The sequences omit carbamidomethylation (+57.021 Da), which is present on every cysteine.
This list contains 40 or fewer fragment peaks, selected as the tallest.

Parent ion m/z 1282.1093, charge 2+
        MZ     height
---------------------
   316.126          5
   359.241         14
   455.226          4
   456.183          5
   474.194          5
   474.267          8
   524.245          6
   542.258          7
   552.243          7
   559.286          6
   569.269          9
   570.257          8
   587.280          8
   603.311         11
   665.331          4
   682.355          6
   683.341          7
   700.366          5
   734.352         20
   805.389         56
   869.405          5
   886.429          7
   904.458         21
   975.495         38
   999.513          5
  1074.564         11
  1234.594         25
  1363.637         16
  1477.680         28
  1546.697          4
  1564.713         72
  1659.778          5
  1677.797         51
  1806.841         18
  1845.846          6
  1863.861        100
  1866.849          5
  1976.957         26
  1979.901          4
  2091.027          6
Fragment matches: y3 359.24, y4 474.27, y5 603.31, y6 734.35, y7 805.39, y8 904.46, y9 975.50, y10 1074.56, y11 1234.59, y12 1363.64, y13 1477.68, y14 1564.71, y15 1677.80, y16 1806.84, y17 1863.86, y18 1976.96, b6 474.19, b7 587.28, b8 700.37, b10 886.43, b11 999.51, b17 1659.78, y14-18 1546.70, y17-18 1845.85, b6-18 456.18, b7-18 569.27, b7-17 570.26, b8-18 682.36, b8-17 683.34, b10-17 869.41, a7 559.29, int(SGGN) 316.13
Interpretation: ASGGNSILGELSNECVAVAMEDALR (99%)
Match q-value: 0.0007
Order not shown by the fragments: A1-S6, A23-R25

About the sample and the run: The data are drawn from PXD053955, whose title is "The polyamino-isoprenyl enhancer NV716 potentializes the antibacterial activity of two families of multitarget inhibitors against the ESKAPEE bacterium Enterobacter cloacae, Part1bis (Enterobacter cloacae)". The sample was taken from Enterobacter cloacae. Sample conditions: strain: ATCC 23355; material: cell lysate; extract: streptavidin enrichment of click-labelled proteins. Protease: trypsin. The mass spectrometer was Q Exactive Plus. Fragments with a clear isotope pattern were recalculated as singly charged ions.